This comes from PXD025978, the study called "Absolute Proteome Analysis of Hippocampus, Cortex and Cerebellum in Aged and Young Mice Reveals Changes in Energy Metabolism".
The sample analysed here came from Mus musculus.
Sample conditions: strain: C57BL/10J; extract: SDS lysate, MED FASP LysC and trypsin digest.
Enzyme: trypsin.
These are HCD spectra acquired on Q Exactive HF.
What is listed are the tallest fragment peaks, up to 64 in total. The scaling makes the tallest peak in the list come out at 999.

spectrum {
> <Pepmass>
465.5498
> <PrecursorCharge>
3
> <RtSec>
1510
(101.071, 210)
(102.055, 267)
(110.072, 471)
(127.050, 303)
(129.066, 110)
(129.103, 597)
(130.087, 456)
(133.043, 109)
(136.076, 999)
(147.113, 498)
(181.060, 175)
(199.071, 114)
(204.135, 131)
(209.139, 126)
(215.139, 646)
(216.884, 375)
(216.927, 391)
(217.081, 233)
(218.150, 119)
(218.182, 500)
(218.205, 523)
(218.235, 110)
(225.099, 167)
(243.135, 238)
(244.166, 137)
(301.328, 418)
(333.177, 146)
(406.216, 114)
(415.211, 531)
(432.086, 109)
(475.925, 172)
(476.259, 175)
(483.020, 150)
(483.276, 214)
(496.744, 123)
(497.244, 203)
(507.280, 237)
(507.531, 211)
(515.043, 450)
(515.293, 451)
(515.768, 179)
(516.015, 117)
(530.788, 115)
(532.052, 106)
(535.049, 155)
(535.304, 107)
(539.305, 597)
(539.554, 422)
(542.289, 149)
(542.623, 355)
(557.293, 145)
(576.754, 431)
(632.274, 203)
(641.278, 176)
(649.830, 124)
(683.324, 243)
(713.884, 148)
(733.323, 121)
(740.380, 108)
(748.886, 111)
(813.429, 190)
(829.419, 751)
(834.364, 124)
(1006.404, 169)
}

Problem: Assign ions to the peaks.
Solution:
ion	m/z
y1 +K	147.11
y3 +AD	333.18
y7	829.42
y7^2	415.21
y8^2 +Y	496.74
y10^2 +GC	576.75
y11^2 +E	641.28
b2 +LE	243.14
y1-H2O	129.10
y1-NH3	130.09
y11-H2O^2	632.27
a2	215.14
internal PQRD	497.24
imm. Q	101.07
imm. E	102.06
imm. Y	136.08

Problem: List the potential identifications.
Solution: LEGCYPQRDADK
Match confidence: 0.99
Runners-up: none

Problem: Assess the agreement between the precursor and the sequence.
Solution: The calculated m/z is 465.5505, so the error is -1.5 ppm.

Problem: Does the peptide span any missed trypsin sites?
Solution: Total missed: 1 (after R8).

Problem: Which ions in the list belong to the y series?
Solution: y1, y3, y7, y8, y10 and y11.